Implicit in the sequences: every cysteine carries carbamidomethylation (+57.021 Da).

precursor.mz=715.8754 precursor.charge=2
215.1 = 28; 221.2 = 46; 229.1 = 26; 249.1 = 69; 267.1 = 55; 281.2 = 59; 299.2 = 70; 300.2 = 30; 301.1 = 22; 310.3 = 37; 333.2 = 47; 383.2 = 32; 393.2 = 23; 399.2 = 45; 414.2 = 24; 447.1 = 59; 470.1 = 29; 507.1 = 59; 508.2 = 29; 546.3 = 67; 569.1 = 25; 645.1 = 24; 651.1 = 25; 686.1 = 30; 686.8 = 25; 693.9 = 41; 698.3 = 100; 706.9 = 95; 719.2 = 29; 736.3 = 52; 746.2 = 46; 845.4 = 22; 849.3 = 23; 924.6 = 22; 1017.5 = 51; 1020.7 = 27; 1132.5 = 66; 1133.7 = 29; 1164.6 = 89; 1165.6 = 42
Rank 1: GKIDGDVTVVNGEK
Assignment confidence: fairly high, 90%
Calculated monoisotopic mass: 1429.7413 Da
Precursor error: -3.5 ppm
Intensity explained: 37%
Backbone bonds with an ion: 7 of 13
Source protein: Anti-sigma-W factor RsiW (rsiW, Q45588)
Protein positions: 152-165
Neutral mass: 1429.736 Da
Order not fixed by the main ion series: G1-I3, G5-D6, T8-V9, G12-K14
Peaks accounted for:
215.1 = 28 (none); 221.2 = 46 (none); 229.1 = 26 (none); 249.1 = 69 (none); 267.1 = 55 (none); 281.2 = 59 (b3-H2O); 299.2 = 70 (b3); 300.2 = 30 (none); 301.1 = 22 (none); 310.3 = 37 (none); 333.2 = 47 (y3); 383.2 = 32 (none); 393.2 = 23 (none); 399.2 = 45 (none); 414.2 = 24 (b4); 447.1 = 59 (y4); 470.1 = 29 (none); 507.1 = 59 (none); 508.2 = 29 (none); 546.3 = 67 (y5); 569.1 = 25 (none); 645.1 = 24 (none); 651.1 = 25 (none); 686.1 = 30 (none); 686.8 = 25 (none); 693.9 = 41 (none); 698.3 = 100 (none); 706.9 = 95 (prec-H2O++); 719.2 = 29 (none); 736.3 = 52 (none); 746.2 = 46 (y7); 845.4 = 22 (y8); 849.3 = 23 (none); 924.6 = 22 (none); 1017.5 = 51 (y10); 1020.7 = 27 (none); 1132.5 = 66 (y11); 1133.7 = 29 (y11 isotope); 1164.6 = 89 (none); 1165.6 = 42 (none)

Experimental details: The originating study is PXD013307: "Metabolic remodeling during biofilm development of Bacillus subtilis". In terms of species, the sample is from Bacillus subtilis subsp. subtilis NCIB 3610 = ATCC 6051 = DSM 10. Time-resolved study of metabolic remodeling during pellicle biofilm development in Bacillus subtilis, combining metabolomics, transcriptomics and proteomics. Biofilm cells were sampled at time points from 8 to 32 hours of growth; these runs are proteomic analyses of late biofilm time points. Sample details: strain: NCIB 3610; material: pellicle biofilm cells; time: 28 h. The protein sample was treated with trypsin for digestion. Ions fragmented via HCD. Fragments were measured at unit resolution, so match them within 0.5 m/z.